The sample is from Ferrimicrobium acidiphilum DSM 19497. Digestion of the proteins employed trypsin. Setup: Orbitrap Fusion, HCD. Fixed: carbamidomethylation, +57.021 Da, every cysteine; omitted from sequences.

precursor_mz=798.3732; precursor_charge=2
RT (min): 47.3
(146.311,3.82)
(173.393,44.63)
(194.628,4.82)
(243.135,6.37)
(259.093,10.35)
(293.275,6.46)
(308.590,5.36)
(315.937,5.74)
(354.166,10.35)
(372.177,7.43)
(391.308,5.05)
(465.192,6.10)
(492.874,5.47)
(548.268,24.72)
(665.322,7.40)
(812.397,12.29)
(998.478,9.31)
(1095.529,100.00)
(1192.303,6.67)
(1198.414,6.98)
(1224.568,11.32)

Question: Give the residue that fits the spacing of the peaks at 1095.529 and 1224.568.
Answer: The gap comes to 129.039. The residue that fits is glutamate (E), residue mass 129.043.

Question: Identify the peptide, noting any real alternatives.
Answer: EELEPWFDDLFR [very strong]

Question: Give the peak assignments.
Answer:
y_8	1095.529
y_8^2	548.268
y_6	812.397
y_9	1224.568
b_2	259.093
b_3-H2O	354.166
y_7	998.478
b_3	372.177
y_5	665.322
internal EL	243.135

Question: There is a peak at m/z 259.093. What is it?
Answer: mz=259.093; ion=b_2; description=the first 2 residues (EE), charge 1+

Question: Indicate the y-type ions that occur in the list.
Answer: y5, y6, y7, y8 and y9.